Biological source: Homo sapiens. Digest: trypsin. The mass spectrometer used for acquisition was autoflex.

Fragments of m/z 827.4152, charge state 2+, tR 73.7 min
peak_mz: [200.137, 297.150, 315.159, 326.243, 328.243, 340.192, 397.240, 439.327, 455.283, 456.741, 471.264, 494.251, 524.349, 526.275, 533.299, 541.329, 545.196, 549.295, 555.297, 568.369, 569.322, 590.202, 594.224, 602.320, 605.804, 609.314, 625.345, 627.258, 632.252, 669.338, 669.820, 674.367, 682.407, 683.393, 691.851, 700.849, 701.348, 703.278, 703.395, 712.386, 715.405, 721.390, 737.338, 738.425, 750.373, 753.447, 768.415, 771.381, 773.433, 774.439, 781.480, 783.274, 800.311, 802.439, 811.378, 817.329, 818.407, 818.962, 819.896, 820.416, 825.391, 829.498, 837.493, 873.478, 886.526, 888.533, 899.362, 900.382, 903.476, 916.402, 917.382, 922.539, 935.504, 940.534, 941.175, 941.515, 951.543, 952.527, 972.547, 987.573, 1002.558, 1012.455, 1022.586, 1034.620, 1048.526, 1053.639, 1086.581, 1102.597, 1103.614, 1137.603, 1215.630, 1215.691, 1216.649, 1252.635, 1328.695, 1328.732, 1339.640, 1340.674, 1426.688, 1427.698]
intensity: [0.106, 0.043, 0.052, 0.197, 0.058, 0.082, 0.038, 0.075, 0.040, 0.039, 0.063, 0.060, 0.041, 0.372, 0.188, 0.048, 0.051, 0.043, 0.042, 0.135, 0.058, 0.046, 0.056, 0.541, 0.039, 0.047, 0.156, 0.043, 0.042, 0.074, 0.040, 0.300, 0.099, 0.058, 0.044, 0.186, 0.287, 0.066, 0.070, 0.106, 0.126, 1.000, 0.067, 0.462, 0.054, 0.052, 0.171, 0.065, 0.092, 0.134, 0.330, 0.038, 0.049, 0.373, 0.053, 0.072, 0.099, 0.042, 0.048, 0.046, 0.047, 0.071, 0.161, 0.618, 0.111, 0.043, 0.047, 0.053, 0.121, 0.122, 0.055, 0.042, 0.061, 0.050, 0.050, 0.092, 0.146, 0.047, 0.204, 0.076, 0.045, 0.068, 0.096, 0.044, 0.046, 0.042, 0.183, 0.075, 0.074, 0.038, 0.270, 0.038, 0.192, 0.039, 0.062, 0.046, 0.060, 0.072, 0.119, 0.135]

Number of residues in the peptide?
Its length is 15 residues.

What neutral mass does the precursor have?
1652.816 Da, found by subtracting 1.00728 from the m/z and multiplying the difference by 2.

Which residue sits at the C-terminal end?
Leucine or isoleucine [L/I].

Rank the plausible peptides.
NLSSDDANVLVWHAL - 99%

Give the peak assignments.
200.137 → a2
297.150 → b3-H2O
340.192 → y3
494.251 → VWHA internal
526.275 → y4
625.345 → y5
632.252 → b6
703.278 → b7
738.425 → y6
800.311 → b8-NH3
817.329 → b8
818.407 → prec-H2O^2
837.493 → y7
899.362 → b9-NH3
916.402 → b9
951.543 → y8
1012.455 → b10-NH3
1022.586 → y9
1137.603 → y10
1252.635 → y11
1339.640 → y12
1426.688 → y13
1427.698 → y13 M+1

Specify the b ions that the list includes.
b6, b7, b8 and b9.

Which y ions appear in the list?
y3, y4, y5, y6, y7, y8, y9, y10, y11, y12 and y13.

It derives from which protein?
Ubiquitin/ISG15-conjugating enzyme E2 L6 (UBE2L6, O14933), residues 24 to 38.